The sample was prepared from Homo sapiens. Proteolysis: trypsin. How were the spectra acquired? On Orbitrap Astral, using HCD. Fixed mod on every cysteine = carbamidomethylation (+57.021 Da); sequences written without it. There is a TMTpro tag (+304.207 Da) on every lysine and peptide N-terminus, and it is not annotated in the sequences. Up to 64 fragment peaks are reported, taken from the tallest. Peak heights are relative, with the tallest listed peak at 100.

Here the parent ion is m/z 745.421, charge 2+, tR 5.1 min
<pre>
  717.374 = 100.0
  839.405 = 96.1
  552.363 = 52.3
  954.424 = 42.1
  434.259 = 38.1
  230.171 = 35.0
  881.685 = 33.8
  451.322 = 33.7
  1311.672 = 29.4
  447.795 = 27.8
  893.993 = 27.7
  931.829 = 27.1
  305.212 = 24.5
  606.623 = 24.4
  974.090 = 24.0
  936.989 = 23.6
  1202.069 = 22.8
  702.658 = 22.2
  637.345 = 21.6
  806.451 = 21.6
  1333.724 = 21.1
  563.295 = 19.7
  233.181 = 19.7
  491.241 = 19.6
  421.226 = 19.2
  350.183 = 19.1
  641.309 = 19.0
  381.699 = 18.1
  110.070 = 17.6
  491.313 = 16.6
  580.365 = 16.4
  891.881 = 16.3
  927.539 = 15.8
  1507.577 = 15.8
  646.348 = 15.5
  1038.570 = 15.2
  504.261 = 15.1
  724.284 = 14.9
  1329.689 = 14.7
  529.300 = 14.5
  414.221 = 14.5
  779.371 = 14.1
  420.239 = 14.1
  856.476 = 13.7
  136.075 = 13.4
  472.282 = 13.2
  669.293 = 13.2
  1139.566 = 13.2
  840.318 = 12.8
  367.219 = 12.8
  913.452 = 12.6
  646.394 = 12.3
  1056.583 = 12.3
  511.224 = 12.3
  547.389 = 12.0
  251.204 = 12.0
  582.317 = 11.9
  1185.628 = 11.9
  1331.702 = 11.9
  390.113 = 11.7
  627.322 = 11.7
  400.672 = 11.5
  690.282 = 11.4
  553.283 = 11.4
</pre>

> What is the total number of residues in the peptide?
Number of residues: 7.

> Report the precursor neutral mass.
Take the m/z, subtract 1.00728, multiply what remains by 2, and you get 1488.827 Da.

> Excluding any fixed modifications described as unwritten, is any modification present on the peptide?
The answer is no.

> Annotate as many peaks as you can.
451.322 (y1 +K), 552.363 (y2 +T), 927.539 (y5 +FEV), 1056.583 (y6 +E), 434.259 (b1 +E), 563.295 (b2 +E), 839.405 (b4 +FE), 1038.570 (y6-18), 305.212 (whole tag)

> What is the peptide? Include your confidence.
EEFEVTK
Confidence: highly likely
Other candidates: none in contention

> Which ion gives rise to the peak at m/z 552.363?
Peak at m/z 552.363, assigned y2: the last 2 residues (TK), charge 1+.

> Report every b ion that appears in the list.
b1, b2 and b4.

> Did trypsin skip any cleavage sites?
Zero.

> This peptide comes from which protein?
Myeloid-derived growth factor (MYDGF, Q969H8), residues 139 to 145.